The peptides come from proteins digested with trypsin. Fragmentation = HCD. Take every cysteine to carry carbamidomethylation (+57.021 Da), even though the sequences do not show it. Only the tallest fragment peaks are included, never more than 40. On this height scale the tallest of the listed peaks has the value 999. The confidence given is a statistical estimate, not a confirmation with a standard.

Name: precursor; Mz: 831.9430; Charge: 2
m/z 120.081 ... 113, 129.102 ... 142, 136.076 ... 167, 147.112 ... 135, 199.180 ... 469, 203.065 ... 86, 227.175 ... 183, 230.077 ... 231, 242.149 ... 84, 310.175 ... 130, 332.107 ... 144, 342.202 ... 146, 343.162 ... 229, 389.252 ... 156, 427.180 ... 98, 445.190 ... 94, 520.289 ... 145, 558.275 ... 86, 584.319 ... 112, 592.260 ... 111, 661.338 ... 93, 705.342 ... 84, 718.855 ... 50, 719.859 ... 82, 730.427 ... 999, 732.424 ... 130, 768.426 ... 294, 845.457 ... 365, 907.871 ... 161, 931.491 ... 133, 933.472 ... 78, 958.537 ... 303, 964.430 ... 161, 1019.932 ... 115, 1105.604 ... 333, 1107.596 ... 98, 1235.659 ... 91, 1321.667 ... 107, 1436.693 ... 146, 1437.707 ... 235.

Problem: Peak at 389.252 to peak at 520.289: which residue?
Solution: The step is 131.037; methionine (M) has residue mass 131.040 and matches it.

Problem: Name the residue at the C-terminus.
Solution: K = lysine.

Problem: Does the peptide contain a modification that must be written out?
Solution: No reportable modification.

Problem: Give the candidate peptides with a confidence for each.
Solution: LLDSEFIDPLMNKK (secure)

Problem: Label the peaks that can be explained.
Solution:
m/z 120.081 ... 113 imm(F), 129.102 ... 142 y1-H2O, 136.076 ... 167 unassigned, 147.112 ... 135 y1, 199.180 ... 469 a2, 203.065 ... 86 internal DS, 227.175 ... 183 b2, 230.077 ... 231 unassigned, 242.149 ... 84 unassigned, 310.175 ... 130 unassigned, 332.107 ... 144 internal DSE, 342.202 ... 146 b3, 343.162 ... 229 unassigned, 389.252 ... 156 y3, 427.180 ... 98 unassigned, 445.190 ... 94 internal LDSE, 520.289 ... 145 y4, 558.275 ... 86 b5, 584.319 ... 112 internal PLMNK, 592.260 ... 111 unassigned, 661.338 ... 93 y11++, 705.342 ... 84 b6, 718.855 ... 50 y12++, 719.859 ... 82 unassigned, 730.427 ... 999 y6, 732.424 ... 130 unassigned, 768.426 ... 294 unassigned, 845.457 ... 365 y7, 907.871 ... 161 unassigned, 931.491 ... 133 unassigned, 933.472 ... 78 unassigned, 958.537 ... 303 y8, 964.430 ... 161 unassigned, 1019.932 ... 115 unassigned, 1105.604 ... 333 y9, 1107.596 ... 98 unassigned, 1235.659 ... 91 unassigned, 1321.667 ... 107 y11, 1436.693 ... 146 y12, 1437.707 ... 235 y12 iso1.